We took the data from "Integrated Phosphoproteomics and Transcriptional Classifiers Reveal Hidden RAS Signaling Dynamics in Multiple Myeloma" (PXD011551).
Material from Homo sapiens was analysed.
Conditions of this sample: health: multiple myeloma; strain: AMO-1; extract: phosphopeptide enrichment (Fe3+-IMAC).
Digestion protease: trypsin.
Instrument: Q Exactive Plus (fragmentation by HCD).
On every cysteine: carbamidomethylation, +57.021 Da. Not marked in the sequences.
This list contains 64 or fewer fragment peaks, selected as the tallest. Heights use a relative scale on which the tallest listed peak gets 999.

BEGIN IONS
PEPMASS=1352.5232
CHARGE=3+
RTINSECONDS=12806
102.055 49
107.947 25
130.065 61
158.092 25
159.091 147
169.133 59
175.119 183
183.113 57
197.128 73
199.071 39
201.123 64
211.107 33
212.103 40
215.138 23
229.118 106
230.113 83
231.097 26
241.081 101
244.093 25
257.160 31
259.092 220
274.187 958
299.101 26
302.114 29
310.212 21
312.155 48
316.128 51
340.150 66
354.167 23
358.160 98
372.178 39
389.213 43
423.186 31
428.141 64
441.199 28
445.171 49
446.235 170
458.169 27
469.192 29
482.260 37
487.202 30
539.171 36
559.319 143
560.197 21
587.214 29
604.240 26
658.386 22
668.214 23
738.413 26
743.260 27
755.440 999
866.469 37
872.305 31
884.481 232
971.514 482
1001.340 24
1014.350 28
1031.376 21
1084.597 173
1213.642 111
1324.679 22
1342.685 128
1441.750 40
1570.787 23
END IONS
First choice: GATMNEDS[Phospho]NEEEEES[Phospho]ENDWEEVEELSEPVLGDVR - almost certain, 99%
PTMs: phosphorylation on S8 and phosphorylation on S15
Monoisotopic mass: 4054.5348 Da
Error: +3.2 ppm
Explained intensity: 91%
Protein match: DNA repair protein complementing XP-C cells (XPC, Q01831)
Position in protein: 115-148
Taxon: Homo sapiens
Neutral mass: 4054.548 Da
Annotated peaks: 755.440 [y7+]; 274.187 [y2+]; 971.514 [y9+]; 884.481 [y8+]; 259.092 [internal EE]; 175.119 [y1+]; 1084.597 [y10+]; 446.235 [y4+]; 159.091 [immonium W]; 559.319 [y5+]; 1342.685 [y12+]; 1213.642 [y11+]; 229.118 [internal EV]; 241.081 [internal EE-H2O]; 358.160 [internal EEV]; 230.113 [b3+]; 197.128 [internal PV]; 340.150 [internal EEV-H2O]; 201.123 [internal LS]; 169.133 [internal PV-CO]; 183.113 [internal LS-H2O]; 316.128 [internal WE]; 102.055 [immonium E]; 445.171 [internal WEE]; 389.213 [y3+]; 212.103 [b3-H2O+]; 1441.750 [y13+]; 372.178 [internal EEL]; 866.469 [y8-H2O+]; 482.260 [internal PVLGD]; 211.107 [internal EV-H2O]; 257.160 [y2-NH3+]; 487.202 [internal EEVE]; 302.114 [internal DW]; 587.214 [b6-NH3+]; 458.169 [b5-NH3+]; 604.240 [b6+]; 231.097 [internal EE-CO]; 738.413 [y7-NH3+]; 244.093 [internal NE]; 158.092 [y1-NH3+]; 354.167 [internal EEL-H2O]; 1570.787 [y14+]; 1324.679 [y12-H2O+]; 658.386 [y6+]; 310.212 [internal PVL]; 1031.376 [b10-H3PO4+]; 560.197 [internal DWEE]